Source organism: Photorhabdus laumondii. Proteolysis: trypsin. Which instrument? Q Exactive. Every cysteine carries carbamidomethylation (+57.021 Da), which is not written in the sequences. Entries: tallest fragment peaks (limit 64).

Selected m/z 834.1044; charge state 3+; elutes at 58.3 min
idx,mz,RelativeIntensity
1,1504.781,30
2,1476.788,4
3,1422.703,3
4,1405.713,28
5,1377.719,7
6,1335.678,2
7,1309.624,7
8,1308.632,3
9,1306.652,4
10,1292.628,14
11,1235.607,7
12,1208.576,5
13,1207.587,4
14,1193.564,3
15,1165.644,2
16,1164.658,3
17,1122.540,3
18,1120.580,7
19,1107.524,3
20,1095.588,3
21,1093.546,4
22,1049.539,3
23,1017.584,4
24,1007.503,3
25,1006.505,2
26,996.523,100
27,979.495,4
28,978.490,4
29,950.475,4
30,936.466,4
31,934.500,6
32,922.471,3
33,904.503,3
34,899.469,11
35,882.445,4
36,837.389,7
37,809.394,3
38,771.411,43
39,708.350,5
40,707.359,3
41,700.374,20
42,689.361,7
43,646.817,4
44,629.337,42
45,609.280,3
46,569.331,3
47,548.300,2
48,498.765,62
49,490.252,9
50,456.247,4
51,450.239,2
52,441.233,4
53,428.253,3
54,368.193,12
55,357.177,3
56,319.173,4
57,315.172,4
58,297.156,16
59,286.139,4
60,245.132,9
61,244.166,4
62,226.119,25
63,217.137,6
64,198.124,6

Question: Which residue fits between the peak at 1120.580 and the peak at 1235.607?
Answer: Between the peaks lies a gap of 115.027, matching aspartate (D), for which the residue mass is 115.027.

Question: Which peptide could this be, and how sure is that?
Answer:
#1 VADGLIVEHWDGLVPQAAPNVSGR 0.99

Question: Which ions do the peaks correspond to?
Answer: internal-PQ-CO 198.124 | internal-PQ 226.119 | b3+ 286.139 | internal-PQA 297.156 | y6++ 315.172 | y3+ 319.173 | internal-ADGL 357.177 | internal-PQAA 368.193 | a5+ 428.253 | y9-H2O++ 441.233 | y9++ 450.239 | b5+ 456.247 | y10-NH3++ 490.252 | y10++ 498.765 | y11++ 548.300 | b6+ 569.331 | y6+ 629.337 | b12++ 646.817 | y7+ 700.374 | y8+ 771.411 | y9-NH3+ 882.445 | y9+ 899.469 | b9+ 934.500 | y10-NH3+ 979.495 | y10+ 996.523 | y11+ 1095.588 | b10+ 1120.580 | b11+ 1235.607 | b12+ 1292.628 | a13+ 1377.719 | b13+ 1405.713 | a14+ 1476.788 | b14+ 1504.781

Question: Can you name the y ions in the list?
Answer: y3, y6, y7, y8, y9, y10 and y11.

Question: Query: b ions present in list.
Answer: b3, b5, b6, b9, b10, b11, b12, b13 and b14.